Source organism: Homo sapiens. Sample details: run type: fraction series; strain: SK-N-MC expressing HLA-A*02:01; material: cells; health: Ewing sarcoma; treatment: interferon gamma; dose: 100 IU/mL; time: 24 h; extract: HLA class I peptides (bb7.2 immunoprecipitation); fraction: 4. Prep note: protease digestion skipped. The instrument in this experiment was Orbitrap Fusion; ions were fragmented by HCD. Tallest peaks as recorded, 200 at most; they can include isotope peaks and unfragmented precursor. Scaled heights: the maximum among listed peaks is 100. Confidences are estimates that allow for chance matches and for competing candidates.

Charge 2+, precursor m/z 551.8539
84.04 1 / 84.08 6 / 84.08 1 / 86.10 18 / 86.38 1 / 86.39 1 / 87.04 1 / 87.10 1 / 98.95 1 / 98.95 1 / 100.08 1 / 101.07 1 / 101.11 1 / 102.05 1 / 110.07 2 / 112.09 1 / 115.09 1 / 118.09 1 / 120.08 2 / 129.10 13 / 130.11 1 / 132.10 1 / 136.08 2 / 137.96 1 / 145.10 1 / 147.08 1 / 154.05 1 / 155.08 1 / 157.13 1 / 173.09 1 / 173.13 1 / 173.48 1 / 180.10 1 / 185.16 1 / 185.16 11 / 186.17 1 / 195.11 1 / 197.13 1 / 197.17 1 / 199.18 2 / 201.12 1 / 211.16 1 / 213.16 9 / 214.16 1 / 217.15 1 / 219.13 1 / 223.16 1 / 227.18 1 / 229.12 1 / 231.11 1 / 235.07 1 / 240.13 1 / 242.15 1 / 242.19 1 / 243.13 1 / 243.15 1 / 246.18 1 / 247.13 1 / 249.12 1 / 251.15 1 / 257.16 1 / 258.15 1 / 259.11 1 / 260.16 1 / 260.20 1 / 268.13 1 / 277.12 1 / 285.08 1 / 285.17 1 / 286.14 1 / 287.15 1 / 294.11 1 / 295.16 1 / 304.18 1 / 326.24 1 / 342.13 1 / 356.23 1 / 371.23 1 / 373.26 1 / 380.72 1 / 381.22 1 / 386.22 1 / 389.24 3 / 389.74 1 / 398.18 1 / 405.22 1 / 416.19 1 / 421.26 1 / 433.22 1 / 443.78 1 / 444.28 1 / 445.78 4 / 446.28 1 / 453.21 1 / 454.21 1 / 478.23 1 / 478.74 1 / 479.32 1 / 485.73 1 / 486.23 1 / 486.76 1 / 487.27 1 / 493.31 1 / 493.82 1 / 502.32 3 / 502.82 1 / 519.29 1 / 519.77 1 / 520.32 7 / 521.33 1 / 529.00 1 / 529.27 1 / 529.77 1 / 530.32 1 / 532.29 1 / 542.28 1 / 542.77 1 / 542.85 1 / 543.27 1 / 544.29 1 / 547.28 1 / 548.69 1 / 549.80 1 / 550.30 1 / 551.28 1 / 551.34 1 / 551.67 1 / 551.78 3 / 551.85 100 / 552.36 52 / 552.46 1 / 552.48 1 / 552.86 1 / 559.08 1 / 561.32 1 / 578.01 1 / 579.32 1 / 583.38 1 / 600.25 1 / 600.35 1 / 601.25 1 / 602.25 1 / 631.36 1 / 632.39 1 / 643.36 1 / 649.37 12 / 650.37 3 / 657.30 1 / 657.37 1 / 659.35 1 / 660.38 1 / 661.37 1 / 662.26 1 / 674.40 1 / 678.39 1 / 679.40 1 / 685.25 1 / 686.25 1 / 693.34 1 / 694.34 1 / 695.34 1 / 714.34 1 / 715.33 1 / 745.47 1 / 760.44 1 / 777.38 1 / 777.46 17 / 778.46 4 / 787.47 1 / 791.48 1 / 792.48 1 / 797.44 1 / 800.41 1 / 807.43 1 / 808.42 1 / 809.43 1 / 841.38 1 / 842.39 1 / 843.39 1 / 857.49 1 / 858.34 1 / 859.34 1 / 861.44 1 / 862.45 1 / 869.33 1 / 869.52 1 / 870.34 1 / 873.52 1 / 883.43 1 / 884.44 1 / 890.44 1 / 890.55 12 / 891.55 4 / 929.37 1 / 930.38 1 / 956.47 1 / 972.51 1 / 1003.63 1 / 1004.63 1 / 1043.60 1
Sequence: VLIKEFRVV [99%]
Elemental formula: C53H91N13O12
Calculated mass: 1101.6910 Da
Precursor error: +2.0 ppm
Intensity explained: 80%
Backbone bonds with an ion: 8 of 8
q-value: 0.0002
Residues the ladder does not order: none
Fragment matches:
84.04	Imm-E-H2O
84.08	Imm-K-NH3
86.10	Imm-L/I
100.08	y(1)-H2O
101.11	Imm-K
102.05	Imm-E
112.09	Imm-R-NH3
118.09	y(1)
120.08	Imm-F
185.16	a(2)
186.17	a(2) isotope
199.18	LI-CO internal
213.16	b(2)
214.16	b(2) isotope
217.15	y(2)
227.18	LI internal
240.13	KE-H2O internal
242.19	IK internal
249.12	EF-CO internal
258.15	KE internal
259.11	EF-H2O internal
277.12	EF internal
304.18	FR internal
326.24	b(3)
356.23	y(3)-NH3
371.23	IKE internal
373.26	y(3)
380.72	y(6)-NH3 2+
381.22	y(6)-NH3 2+ isotope
389.24	y(6) 2+
389.74	y(6) 2+ isotope
405.22	KEF internal
433.22	EFR internal
443.78	b(7) 2+
444.28	b(7) 2+ isotope
445.78	y(7) 2+
446.28	y(7) 2+ isotope
493.31	b(8) 2+
493.82	b(8) 2+ isotope
502.32	y(8) 2+
502.82	y(8) 2+ isotope
520.32	y(4)
521.33	y(4) isotope
532.29	EFRV internal
542.85	parent-H2O 2+
551.85	parent 2+
552.36	parent 2+ isotope
552.86	parent 2+ 2nd isotope
561.32	KEFR internal
583.38	b(5)
631.36	y(5)-H2O
649.37	y(5)
650.37	y(5) isotope
760.44	y(6)-NH3
777.46	y(6)
778.46	y(6) isotope
869.52	b(7)-NH3
873.52	y(7)-NH3
890.55	y(7)
891.55	y(7) isotope
1003.63	y(8)
1004.63	y(8) isotope